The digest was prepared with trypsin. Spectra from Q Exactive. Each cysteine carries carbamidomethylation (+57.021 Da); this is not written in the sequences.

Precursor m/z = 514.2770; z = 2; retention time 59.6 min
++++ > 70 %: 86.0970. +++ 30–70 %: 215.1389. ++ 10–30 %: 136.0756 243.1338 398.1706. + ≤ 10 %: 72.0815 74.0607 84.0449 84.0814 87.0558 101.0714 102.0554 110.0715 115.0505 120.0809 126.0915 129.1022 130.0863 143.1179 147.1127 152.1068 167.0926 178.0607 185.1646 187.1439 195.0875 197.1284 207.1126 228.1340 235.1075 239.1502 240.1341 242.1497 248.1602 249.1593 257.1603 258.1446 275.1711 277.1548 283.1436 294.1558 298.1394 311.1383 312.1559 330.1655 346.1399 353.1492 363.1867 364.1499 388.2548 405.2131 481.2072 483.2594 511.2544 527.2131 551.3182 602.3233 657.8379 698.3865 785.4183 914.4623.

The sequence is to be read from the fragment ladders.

The precursor at m/z 514.2770 with charge 2+ has a neutral mass of 1026.539 Da.

From a start of water plus a proton (19.018), the y ions read from the C-terminal end:
y1 147.1127: +128.0949 = K
y2 275.1711: +128.0584 = Q
y3 388.2548: +113.0837 = L/I
y4 551.3182: +163.0634 = Y
y5 698.3865: +147.0683 = F
y6 785.4183: +87.0318 = S
y7 914.4623: +129.0440 = E
The last y ion falls 113.08 short of MH+, which corresponds to L/I

b-ion ladder, read starting at the N-terminus, from a single proton (1.007):
b2 243.1338: +242.1265 = a mass that would fit E + L/I, or K + N
b3 330.1655: +87.0317 = S

Spectrum assigned to LESFYIQK (calc. 1026.539 Da). The masses do not tell L from I, so that choice is not read from the ladders.

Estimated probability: 99%
Peak annotations: 84.0449 = E-H2O immonium | 84.0814 = K-NH3 immonium | 86.0970 = L/I immonium | 101.0714 = Q immonium | 102.0554 = E immonium | 120.0809 = F immonium | 129.1022 = y1-H2O | 130.0863 = y1-NH3 | 136.0756 = Y immonium | 147.1127 = y1 | 207.1126 = internal-SF-CO | 215.1389 = a2 | 235.1075 = internal-SF | 242.1497 = internal-IQ | 243.1338 = b2 | 249.1593 = internal-YI-CO | 257.1603 = y2-H2O | 258.1446 = y2-NH3 | 275.1711 = y2 | 277.1548 = internal-YI | 283.1436 = internal-FY-CO | 311.1383 = internal-FY | 312.1559 = b3-H2O | 330.1655 = b3 | 346.1399 = internal-ESF-H2O | 364.1499 = internal-ESF | 388.2548 = y3 | 398.1706 = internal-SFY | 405.2131 = internal-YIQ | 511.2544 = internal-SFYI | 527.2131 = internal-ESFY | 551.3182 = y4 | 698.3865 = y5 | 785.4183 = y6 | 914.4623 = y7